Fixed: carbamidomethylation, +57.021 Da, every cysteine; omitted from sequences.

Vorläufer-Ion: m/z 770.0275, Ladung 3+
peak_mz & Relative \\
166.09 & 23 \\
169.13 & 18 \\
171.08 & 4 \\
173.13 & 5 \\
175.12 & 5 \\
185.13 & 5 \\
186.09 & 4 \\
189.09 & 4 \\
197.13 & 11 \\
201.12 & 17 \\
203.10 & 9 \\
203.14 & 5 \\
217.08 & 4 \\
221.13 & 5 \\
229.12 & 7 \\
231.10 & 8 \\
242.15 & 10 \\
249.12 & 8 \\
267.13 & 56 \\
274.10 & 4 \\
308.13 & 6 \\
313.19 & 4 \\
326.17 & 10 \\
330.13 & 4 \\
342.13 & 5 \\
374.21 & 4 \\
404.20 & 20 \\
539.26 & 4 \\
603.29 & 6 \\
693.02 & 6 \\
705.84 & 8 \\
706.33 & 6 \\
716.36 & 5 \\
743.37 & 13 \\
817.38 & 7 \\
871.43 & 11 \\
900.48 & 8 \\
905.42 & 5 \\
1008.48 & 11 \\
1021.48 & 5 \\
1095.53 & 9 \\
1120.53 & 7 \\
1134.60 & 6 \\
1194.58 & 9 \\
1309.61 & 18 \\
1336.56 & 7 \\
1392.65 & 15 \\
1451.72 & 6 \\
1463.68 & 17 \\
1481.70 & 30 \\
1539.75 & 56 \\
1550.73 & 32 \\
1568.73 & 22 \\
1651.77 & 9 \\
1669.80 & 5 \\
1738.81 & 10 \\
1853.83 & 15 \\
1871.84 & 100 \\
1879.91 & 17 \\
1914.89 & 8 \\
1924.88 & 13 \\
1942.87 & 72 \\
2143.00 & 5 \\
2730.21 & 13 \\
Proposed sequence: SRQELEQHSVDTASTSDAVTF
Chance of being right: 99%
Mods: none; Elemental formula: C95H150N28O39; Error: -0.4 ppm; Backbone bonds with an ion: 14 of 20; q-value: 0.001; From protein: Cytoplasmic dynein 1 heavy chain 1 (Dync1h1, Q9JHU4); Protein's organism: Mus musculus; Precursor neutral mass: 2307.061 Da; Cleavage: one end was not made by the enzyme; Order taken from the database: S1-E6, S16-D17
Explained peaks: 166.09 (y1); 267.13 (y2); 743.37 (b6); 871.43 (b7); 1008.48 (b8); 1095.53 (b9); 1194.58 (b10); 1309.61 (b11); 705.84 (b12(2+)); 1481.70 (b13); 1568.73 (b14); 1669.80 (b15); 1871.84 (b17); 1942.87 (b18); 1021.48 (b19(2+)); 2143.00 (b20); 249.12 (y2-H2O); 539.26 (b9-H2O(2+)); 1392.65 (b12-H2O); 1463.68 (b13-H2O); 1550.73 (b14-H2O); 1651.77 (b15-H2O); 1738.81 (b16-H2O); 1853.83 (b17-H2O); 1924.88 (b18-H2O); 1914.89 (a18); 171.08 (ST-H2O internal); 173.13 (VT-CO internal); 189.09 (ST internal); 201.12 (VT internal); 217.08 (DT internal); 274.10 (SDA internal)

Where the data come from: The sample analysed here came from Mus musculus. The study asks how deficiency of insulin-degrading enzyme (IDE) affects protein homeostasis and the unfolded protein response in pancreatic beta cells. Islets from three IDE knockout and three wild-type non-obese diabetic (NOD) mice were compared by label-free proteomics, each sample injected three times. Recorded for this sample: strain: NOD; material: pancreatic islets. Digestion enzyme: trypsin. Instrument of acquisition: timsTOF. Fragment peaks have been charge-reduced to 1+ wherever their charge could be determined.